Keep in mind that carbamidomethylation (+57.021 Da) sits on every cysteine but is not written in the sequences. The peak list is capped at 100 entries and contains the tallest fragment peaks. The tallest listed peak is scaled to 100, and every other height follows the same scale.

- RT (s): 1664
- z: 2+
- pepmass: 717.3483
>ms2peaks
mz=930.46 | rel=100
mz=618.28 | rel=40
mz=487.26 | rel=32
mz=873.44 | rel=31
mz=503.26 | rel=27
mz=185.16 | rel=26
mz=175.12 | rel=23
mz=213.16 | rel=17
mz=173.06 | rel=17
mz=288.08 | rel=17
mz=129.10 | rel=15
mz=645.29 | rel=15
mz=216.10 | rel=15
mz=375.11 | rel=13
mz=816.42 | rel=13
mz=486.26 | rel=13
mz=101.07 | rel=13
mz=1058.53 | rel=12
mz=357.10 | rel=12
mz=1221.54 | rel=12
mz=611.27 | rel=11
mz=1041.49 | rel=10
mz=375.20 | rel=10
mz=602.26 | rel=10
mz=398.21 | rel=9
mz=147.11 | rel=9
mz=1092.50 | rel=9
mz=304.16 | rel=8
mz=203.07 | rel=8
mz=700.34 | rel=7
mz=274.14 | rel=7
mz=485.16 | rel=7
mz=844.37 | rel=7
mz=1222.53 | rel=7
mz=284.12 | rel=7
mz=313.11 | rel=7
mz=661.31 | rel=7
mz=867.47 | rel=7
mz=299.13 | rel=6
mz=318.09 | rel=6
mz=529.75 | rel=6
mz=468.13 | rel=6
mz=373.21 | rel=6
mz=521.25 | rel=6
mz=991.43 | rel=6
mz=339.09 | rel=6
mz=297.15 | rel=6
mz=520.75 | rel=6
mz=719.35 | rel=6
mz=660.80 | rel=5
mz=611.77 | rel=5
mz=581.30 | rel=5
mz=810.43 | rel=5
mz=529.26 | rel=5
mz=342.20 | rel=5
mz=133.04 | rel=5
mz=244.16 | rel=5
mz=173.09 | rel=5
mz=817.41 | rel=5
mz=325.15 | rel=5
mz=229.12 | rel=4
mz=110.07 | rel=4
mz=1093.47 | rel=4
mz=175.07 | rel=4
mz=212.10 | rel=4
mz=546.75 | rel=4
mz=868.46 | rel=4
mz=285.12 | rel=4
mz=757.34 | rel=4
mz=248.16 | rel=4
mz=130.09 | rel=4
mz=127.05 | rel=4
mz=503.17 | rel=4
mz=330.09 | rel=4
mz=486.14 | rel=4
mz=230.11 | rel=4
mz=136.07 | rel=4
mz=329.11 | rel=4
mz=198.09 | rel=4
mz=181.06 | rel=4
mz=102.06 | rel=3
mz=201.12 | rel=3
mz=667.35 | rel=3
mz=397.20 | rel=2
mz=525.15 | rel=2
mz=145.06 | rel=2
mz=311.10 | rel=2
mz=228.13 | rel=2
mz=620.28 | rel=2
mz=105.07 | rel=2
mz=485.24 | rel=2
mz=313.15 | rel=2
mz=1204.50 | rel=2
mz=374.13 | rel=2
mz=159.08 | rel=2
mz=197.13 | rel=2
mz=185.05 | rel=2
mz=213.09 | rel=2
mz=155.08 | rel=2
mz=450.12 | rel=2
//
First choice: IVETFSHEENTK
Match probability: 0.99
Elemental formula: C62H96N16O23
Precursor mass error: -1.0 ppm
Cleavages seen: 9 of 11
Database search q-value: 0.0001
Taxon: Giardia intestinalis
Peak assignments: 102.06 is imm E | 110.07 is imm H | 129.10 is y1-H2O | 130.09 is y1-NH3 | 147.11 is y1 | 185.16 is a2 | 213.16 is b2 | 248.16 is y2 | 342.20 is b3 | 546.75 is y9²⁺ | 602.26 is y10-H2O²⁺ | 611.27 is y10²⁺ | 620.28 is y5 | 660.80 is y11²⁺ | 757.34 is y6 | 844.37 is y7 | 991.43 is y8 | 1092.50 is y9 | 1204.50 is y10-NH3 | 1221.54 is y10

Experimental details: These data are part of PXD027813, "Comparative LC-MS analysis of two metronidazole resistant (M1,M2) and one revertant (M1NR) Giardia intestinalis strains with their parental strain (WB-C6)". Sample: Giardia lamblia ATCC 50803. Conditions of this sample: material: trophozoite cells; medium: TYI-S-33; strain: WB-C6; genotype: parental, metronidazole sensitive. Peptides were generated by digestion with trypsin. Fragmentation by HCD; spectra measured on Q Exactive Plus.